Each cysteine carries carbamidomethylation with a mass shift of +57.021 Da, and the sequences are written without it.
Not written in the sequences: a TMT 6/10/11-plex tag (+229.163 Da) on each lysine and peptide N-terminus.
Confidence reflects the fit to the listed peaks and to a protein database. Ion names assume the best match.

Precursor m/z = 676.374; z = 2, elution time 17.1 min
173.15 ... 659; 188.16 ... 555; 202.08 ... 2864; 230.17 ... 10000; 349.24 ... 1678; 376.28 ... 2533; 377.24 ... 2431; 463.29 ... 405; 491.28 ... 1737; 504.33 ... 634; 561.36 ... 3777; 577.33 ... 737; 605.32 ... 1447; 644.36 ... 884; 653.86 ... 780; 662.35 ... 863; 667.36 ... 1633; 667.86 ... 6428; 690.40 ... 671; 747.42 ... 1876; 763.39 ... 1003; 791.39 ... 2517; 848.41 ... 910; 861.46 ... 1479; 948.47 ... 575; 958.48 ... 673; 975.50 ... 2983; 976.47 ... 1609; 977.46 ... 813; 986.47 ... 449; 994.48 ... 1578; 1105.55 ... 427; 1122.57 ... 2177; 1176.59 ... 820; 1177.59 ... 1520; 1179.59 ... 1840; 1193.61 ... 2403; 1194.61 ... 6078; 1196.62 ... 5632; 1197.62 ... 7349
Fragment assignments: 230.17 (cleaved tag) | 667.86 (p-NH3 2+) | 561.36 (y(3)) | 975.50 (y(7)) | 376.28 (y(1)) | 791.39 (b(5)) | 377.24 (b(1)) | 747.42 (y(5)) | 491.28 (b(2)) | 349.24 (a(1)) | 667.36 (p-H2O 2+) | 976.47 (b(7)) | 861.46 (y(6)) | 605.32 (b(3)) | 763.39 (a(5)) | 848.41 (b(6)) | 662.35 (b(4)) | 577.33 (a(3)) | 958.48 (y(7)-NH3) | 690.40 (y(4)) | 504.33 (y(2)) | 948.47 (a(7)) | 463.29 (a(2))
Suggested sequence: FNNGEGQK
Reliability: almost certain, 99%
Elemental formula: C53[13C]8H96N14[15N]2O18; Calculated mass: 1350.7298 Da; Matched intensity: 57%; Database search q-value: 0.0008; Order taken from the database: none

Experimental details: Derived from Chryseobacterium sp. P567. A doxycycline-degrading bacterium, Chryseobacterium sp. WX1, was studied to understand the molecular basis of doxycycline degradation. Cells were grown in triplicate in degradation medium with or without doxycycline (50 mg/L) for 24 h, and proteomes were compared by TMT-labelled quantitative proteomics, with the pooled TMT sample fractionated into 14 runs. Sample details: strain: WX1; material: cells; time: 24 h; medium: doxycycline degradation medium. The enzyme used for digestion was trypsin. Precursors were fragmented using HCD; instrument: Orbitrap Exploris 480.